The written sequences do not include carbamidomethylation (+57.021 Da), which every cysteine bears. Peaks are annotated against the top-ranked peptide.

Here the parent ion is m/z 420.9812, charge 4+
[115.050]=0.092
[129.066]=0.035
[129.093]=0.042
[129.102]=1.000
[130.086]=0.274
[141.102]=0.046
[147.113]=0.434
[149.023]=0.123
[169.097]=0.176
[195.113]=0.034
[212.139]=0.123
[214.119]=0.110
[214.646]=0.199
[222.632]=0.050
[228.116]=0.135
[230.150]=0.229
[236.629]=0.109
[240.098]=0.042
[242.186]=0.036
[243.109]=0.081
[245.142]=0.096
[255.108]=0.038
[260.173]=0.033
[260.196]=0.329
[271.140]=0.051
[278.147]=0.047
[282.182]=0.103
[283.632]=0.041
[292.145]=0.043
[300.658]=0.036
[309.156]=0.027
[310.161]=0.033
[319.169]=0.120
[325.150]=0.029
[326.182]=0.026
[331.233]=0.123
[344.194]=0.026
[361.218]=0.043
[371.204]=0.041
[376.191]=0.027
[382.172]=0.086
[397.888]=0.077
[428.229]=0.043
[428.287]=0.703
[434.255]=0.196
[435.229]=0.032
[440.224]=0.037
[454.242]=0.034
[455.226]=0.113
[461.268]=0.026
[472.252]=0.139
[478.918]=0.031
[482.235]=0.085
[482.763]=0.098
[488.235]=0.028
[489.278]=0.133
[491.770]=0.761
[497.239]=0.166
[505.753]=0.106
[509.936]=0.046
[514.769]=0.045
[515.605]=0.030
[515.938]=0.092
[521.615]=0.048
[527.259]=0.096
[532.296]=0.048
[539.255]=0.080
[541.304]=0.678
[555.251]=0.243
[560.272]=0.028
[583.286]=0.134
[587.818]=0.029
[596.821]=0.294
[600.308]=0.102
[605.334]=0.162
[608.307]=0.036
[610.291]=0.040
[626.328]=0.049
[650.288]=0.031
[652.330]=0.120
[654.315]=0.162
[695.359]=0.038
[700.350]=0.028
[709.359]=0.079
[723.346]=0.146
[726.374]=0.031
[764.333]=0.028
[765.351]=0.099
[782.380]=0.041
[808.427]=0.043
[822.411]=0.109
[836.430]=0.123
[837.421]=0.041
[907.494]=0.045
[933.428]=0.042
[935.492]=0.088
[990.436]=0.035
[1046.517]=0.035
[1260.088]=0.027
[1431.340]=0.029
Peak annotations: internal-GG at 115.050, y1-H2O at 129.102, y1-NH3 at 130.086, internal-PA-CO at 141.102, y1 at 147.113, internal-PA at 169.097, b2-H2O at 212.139, y4++ at 214.646, b5-NH3++ at 228.116, b2 at 230.150, b5++ at 236.629, y2-H2O at 242.186, internal-GGQ at 243.109, y2 at 260.196, internal-PAL at 282.182, b6-NH3++ at 292.145, b6++ at 300.658, b4-H2O at 326.182, y3 at 331.233, b4 at 344.194, internal-VDR at 371.204, y4 at 428.287, y8++ at 434.255, internal-RGPQ(+0.98) at 440.224, b5-H2O at 454.242, b5-NH3 at 455.226, b5 at 472.252, y9-H2O++ at 482.763, y9++ at 491.770, b10-NH3++ at 505.753, y10-H2O++ at 532.296, y10++ at 541.304, b6-NH3 at 583.286, y11-NH3++ at 596.821, b6 at 600.308, y11++ at 605.334
ID: TKGGQQVDRGPQ(+0.98)PALK
Match confidence: very high, 99%
Modified residues: deamidation on Q12
Chemical formula: C71H121N23O24
Precursor mass error: +0.1 ppm
Share of listed intensity explained: 64%
Backbone bonds with an ion: 10 of 15
Protein match: Protein phosphatase Slingshot homolog 3 (SSH3, Q8TE77)
Residues: 583-598
Organism: Homo sapiens
Order not shown by the fragments: T1-K2, R9-Q12

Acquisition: Biological source: Homo sapiens. Protein digestion was performed with trypsin. The spectra were recorded with HCD fragmentation.